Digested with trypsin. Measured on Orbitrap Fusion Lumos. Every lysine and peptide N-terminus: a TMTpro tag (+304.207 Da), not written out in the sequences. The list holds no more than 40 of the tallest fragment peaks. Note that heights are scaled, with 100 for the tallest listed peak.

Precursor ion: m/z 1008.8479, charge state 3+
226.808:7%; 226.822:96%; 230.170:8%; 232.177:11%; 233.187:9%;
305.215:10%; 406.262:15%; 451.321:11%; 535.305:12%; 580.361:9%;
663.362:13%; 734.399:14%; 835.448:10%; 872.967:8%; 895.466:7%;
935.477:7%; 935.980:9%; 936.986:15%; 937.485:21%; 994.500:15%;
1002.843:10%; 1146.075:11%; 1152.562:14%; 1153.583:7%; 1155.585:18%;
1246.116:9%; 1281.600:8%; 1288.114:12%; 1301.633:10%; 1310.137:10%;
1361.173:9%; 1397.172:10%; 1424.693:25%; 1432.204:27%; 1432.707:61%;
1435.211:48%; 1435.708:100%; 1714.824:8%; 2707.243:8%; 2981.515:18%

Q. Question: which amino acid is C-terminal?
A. K, that is, lysine.

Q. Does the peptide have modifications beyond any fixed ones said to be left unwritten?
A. Yes. The peptide carries the following: deamidation on Q19.

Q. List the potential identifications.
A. TEQATTTDELAFTRPYGEQ[Deamidated]EK
Posterior probability: 0.95

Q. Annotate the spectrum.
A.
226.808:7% unknown; 226.822:96% unknown; 230.170:8% unknown; 232.177:11% unknown; 233.187:9% unknown;
305.215:10% tag ion; 406.262:15% b1; 451.321:11% y1; 535.305:12% b2; 580.361:9% y2;
663.362:13% b3; 734.399:14% b4; 835.448:10% b5; 872.967:8% unknown; 895.466:7% y5;
935.477:7% b14 2+; 935.980:9% b14 2+ isotope; 936.986:15% y13 2+; 937.485:21% y13 2+ isotope; 994.500:15% y14 2+;
1002.843:10% parent-H2O 3+; 1146.075:11% y17 2+; 1152.562:14% b8; 1153.583:7% unknown; 1155.585:18% y7;
1246.116:9% unknown; 1281.600:8% unknown; 1288.114:12% unknown; 1301.633:10% y20-NH3 2+; 1310.137:10% y20 2+;
1361.173:9% unknown; 1397.172:10% unknown; 1424.693:25% unknown; 1432.204:27% unknown; 1432.707:61% unknown;
1435.211:48% unknown; 1435.708:100% unknown; 1714.824:8% unknown; 2707.243:8% unknown; 2981.515:18% unknown

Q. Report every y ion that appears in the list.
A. y1, y2, y5, y7, y13, y14, y17 and y20.